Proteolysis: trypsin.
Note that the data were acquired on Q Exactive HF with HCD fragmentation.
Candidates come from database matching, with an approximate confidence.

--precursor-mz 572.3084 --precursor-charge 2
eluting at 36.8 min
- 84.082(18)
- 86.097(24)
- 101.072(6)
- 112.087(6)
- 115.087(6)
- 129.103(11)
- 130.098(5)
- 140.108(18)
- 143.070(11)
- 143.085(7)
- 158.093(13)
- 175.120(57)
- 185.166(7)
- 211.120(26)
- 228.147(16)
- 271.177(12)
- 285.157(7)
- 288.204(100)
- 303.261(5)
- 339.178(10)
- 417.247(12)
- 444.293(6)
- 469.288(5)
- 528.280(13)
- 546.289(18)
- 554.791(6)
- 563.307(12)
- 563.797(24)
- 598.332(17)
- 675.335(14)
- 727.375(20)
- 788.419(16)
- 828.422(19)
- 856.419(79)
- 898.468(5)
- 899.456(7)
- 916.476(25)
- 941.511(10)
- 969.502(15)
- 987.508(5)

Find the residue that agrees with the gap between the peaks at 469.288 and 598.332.
Spacing 129.044 -> glutamate (E), residue mass 129.043.

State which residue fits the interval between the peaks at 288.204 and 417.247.
The gap is 129.043, which matches glutamate (E), residue mass 129.043.

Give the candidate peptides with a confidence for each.
1. ARQLEEELR (confidence 0.99)

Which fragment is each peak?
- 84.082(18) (unassigned)
- 86.097(24) (L/I immonium)
- 101.072(6) (Q immonium)
- 112.087(6) (R-NH3 immonium)
- 115.087(6) (unassigned)
- 129.103(11) (unassigned)
- 130.098(5) (unassigned)
- 140.108(18) (unassigned)
- 143.070(11) (unassigned)
- 143.085(7) (unassigned)
- 158.093(13) (y1-NH3)
- 175.120(57) (y1)
- 185.166(7) (unassigned)
- 211.120(26) (b2-NH3)
- 228.147(16) (b2)
- 271.177(12) (y2-NH3)
- 285.157(7) (unassigned)
- 288.204(100) (y2)
- 303.261(5) (unassigned)
- 339.178(10) (b3-NH3)
- 417.247(12) (y3)
- 444.293(6) (unassigned)
- 469.288(5) (b4)
- 528.280(13) (y4-H2O)
- 546.289(18) (y4)
- 554.791(6) (unassigned)
- 563.307(12) (p-H2O^2)
- 563.797(24) (p-NH3^2)
- 598.332(17) (b5)
- 675.335(14) (y5)
- 727.375(20) (b6)
- 788.419(16) (y6)
- 828.422(19) (a7)
- 856.419(79) (b7)
- 898.468(5) (y7-H2O)
- 899.456(7) (y7-NH3)
- 916.476(25) (y7)
- 941.511(10) (a8)
- 969.502(15) (b8)
- 987.508(5) (unassigned)

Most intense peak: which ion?
m/z 288.204 is labelled y2, which refers to the last 2 residues (LR), charge 1+.

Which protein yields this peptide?
Isoform 2 of Tropomyosin beta chain (TPM2, P07951-2), residues 190 to 198 (other genes whose proteins hold it: 1).

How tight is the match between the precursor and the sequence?
Against the calculated m/z of 572.3095, the error is -1.9 ppm.